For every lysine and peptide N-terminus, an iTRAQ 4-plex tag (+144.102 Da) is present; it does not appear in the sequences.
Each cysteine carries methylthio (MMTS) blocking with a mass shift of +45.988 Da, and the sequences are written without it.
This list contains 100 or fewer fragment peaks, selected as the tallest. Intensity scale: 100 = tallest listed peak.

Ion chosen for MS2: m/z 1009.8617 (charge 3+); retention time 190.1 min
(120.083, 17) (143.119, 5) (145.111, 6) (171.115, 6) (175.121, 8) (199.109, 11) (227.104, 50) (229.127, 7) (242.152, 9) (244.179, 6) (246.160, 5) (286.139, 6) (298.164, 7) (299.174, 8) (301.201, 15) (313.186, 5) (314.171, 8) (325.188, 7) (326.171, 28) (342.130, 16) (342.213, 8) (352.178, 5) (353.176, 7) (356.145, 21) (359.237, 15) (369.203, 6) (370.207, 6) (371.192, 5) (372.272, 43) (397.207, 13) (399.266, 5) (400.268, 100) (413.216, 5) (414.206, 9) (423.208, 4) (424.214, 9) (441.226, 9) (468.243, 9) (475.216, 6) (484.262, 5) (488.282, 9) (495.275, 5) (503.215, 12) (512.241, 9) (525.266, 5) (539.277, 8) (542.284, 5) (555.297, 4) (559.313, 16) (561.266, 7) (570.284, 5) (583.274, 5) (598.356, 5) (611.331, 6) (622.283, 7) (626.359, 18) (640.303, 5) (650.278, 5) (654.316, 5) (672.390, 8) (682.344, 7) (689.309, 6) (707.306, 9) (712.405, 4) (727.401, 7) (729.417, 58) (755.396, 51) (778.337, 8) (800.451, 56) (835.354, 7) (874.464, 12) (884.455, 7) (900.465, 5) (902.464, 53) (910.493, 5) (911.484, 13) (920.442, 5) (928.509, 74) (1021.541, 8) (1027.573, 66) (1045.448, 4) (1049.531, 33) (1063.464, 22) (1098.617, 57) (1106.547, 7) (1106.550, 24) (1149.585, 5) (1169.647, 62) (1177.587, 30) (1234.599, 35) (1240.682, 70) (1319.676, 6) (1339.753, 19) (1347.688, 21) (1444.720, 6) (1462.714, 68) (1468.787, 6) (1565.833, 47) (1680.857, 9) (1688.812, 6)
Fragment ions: 175.121 is y1 +R, 359.237 is y3 +LA, 488.282 is y4 +E, 559.313 is y5 +A, 672.390 is y6 +I, 729.417 is y7 +G, 800.451 is y8 +A, 928.509 is y9 +Q, 1027.573 is y10 +V, 1098.617 is y11 +A, 1169.647 is y12 +A, 1240.682 is y13 +A, 1339.753 is y14 +V, 1468.787 is y15 +E, 1565.833 is y16 +P, 1680.857 is y17 +D, 244.179 is b1 +V, 301.201 is b2 +G, 400.268 is b3 +V, 626.359 is b5 +PE, 755.396 is b6 +E, 902.464 is b7 +F, 1049.531 is b8 +F, 1106.550 is b9 +G, 1177.587 is b10 +A, 1234.599 is b11 +G, 1347.688 is b12 +L, 1462.714 is b13 +D, 1688.812 is b15 +PE, 229.127 is y2-NH3, 342.213 is y3-NH3, 542.284 is y5-NH3, 910.493 is y9-H2O, 911.484 is y9-NH3, 884.455 is b7-H2O, 1444.720 is b13-H2O, 372.272 is a3, 727.401 is a6, 874.464 is a7, 1021.541 is a8, 1149.585 is a10, 286.139 is int GLD, 397.207 is int PEVA, 468.243 is int PEVAA, 539.277 is int PEVAAA, 650.278 is int PEEFF, 120.083 is imm. F
Potential peptides:
* VGVPEEFFGAGLDPEVAAAVQAGIAELAR [0.99]
Elemental formula: C134[13C]3H215N34[15N]O42
Calculated monoisotopic mass: 3026.5835 Da
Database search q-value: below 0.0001
From protein: Glutamyl-tRNA(Gln) amidotransferase subunit A (gatA, A0A2W1K098)
Position in protein: 260-288
Species: Acidithiobacillus ferrooxidans
Neutral mass: 3026.563 Da

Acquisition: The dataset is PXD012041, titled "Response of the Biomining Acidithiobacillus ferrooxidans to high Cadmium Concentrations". The sample was obtained from Acidithiobacillus ferrooxidans ATCC 53993. Sample conditions: strain: ATCC 53993; material: cells; itraq mix: control (114), adapted to 100 mM CdSO4 (115), 60 min shock in 75 mM CdSO4 (116). Peptides were generated by digestion with trypsin. The experiment used TripleTOF 5600 as its mass spectrometer.